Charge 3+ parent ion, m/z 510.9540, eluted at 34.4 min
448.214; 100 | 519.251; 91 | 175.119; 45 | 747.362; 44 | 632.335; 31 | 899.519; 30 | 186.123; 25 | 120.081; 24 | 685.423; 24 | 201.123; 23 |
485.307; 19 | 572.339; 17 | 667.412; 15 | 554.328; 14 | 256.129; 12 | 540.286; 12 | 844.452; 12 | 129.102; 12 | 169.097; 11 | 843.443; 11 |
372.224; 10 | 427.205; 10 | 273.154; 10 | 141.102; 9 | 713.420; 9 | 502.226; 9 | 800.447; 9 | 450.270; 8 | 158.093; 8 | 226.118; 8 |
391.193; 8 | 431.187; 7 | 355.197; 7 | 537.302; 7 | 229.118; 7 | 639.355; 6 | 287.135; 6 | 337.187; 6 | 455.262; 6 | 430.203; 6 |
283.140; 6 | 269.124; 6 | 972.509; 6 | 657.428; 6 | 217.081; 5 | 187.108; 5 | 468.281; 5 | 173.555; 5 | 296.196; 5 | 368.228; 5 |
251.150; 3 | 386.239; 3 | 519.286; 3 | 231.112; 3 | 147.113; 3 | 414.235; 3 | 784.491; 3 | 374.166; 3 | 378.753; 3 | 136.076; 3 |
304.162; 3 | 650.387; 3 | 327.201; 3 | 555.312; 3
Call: VSK[Carbamidomethyl]ISLVDLAGSER (medium) or [Carbamidomethyl]-VSKISLVDLAGSER (very low)
Same sequence; the site is what is uncertain.
Neutral mass: 1529.840 Da
Assigned peaks under the best match:
158.093  y1-NH3+
169.097  b2-H2O+
175.119  y1+
187.108  b2+
201.123  internal IS
217.081  internal SE
229.118  internal DL
273.154  internal SK[Carbamidomethyl]
287.135  y2-NH3+
304.162  y2+
355.197  b3-NH3+
368.228  internal SK[Carbamidomethyl]I-H2O
372.224  b3+
374.166  y3-NH3+
386.239  internal SK[Carbamidomethyl]I
391.193  y3+
430.203  y4-H2O+
431.187  y4-NH3+
448.214  y4+
468.281  b4-NH3+
485.307  b4+
502.226  y5-NH3+
519.251  y5+
554.328  b5-H2O+
555.312  b5-NH3+
572.339  b5+
632.335  y6+
657.428  a6+
667.412  b6-H2O+
685.423  b6+
747.362  y7+
784.491  b7+
899.519  b8+

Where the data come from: This one is from Homo sapiens. Sample details: material: purified recombinant KIF1C-GFP with PTPN21 FERM domain; treatment: PTPN21 FERM domain; salt: 150 mM NaCl. Digestion: trypsin. The instrument in this experiment was Orbitrap Fusion.